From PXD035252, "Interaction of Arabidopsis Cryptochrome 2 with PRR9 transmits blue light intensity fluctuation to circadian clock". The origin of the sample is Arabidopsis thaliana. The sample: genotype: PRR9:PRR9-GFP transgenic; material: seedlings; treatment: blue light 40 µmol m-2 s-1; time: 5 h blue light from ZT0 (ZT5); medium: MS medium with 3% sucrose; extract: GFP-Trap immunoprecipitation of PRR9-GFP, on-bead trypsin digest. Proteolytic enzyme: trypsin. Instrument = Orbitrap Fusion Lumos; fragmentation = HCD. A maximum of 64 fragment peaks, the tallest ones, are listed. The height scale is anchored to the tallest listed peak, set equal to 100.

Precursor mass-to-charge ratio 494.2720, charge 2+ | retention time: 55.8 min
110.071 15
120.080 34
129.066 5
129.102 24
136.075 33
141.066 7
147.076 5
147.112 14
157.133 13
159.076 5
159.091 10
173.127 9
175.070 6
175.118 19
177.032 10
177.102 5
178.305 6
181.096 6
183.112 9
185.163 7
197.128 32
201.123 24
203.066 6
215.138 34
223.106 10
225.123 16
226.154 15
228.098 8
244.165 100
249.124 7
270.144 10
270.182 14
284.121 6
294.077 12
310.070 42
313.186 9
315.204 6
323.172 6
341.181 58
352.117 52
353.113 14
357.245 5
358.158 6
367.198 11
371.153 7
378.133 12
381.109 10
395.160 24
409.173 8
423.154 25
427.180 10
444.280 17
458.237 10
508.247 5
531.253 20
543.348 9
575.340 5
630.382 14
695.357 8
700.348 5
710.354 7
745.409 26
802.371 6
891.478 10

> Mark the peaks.
y1 +K at 147.112, y2 +P at 244.165, y3 +L at 357.245, y4 +S at 444.280, y5 +V at 543.348, y6 +S at 630.382, y7 +D at 745.409, b3 +ELD at 358.158, y1-H2O at 129.102, y2-H2O at 226.154, b2-H2O at 225.123, b4-H2O at 427.180, a2 at 215.138

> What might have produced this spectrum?
ELDSVSLPK [99%]